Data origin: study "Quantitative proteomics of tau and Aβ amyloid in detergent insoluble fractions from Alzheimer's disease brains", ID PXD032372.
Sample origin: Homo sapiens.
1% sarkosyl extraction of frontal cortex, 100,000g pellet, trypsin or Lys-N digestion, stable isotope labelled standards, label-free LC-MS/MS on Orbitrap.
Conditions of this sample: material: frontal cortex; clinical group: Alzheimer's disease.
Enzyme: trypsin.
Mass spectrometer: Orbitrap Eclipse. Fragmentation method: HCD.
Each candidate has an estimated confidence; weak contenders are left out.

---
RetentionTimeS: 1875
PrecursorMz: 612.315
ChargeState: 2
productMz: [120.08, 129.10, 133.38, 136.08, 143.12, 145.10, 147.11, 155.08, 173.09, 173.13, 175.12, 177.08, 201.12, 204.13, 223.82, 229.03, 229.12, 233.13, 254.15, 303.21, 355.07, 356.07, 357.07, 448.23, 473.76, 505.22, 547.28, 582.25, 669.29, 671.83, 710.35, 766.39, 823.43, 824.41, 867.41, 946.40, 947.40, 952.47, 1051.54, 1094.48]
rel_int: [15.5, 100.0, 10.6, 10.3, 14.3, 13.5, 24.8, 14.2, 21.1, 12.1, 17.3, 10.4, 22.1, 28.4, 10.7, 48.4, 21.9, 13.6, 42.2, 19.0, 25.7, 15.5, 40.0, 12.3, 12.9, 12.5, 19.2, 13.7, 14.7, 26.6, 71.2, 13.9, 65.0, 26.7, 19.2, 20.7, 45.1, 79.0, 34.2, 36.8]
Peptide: ATVELYEDRK (confidence 99%)
Formula: C53H86N14O19; Monoisotopic mass: 1222.6194 Da; Explained intensity: 48%; Bond coverage: 7 of 9; Protein match: [Pyruvate dehydrogenase (acetyl-transferring)] kinase isozyme 3, mitochondrial (PDK3, Q15120); Protein positions: 255-264; Taxon: Homo sapiens; Order not fixed by the main ion series: A1-T2, E7-D8
Fragment assignments:
129.10 → y1-H2O
136.08 → immonium Y
145.10 → a2
147.11 → y1
155.08 → b2-H2O
173.09 → b2
254.15 → b3-H2O
303.21 → y2
547.28 → y4
710.35 → y5
823.43 → y6
952.47 → y7
1051.54 → y8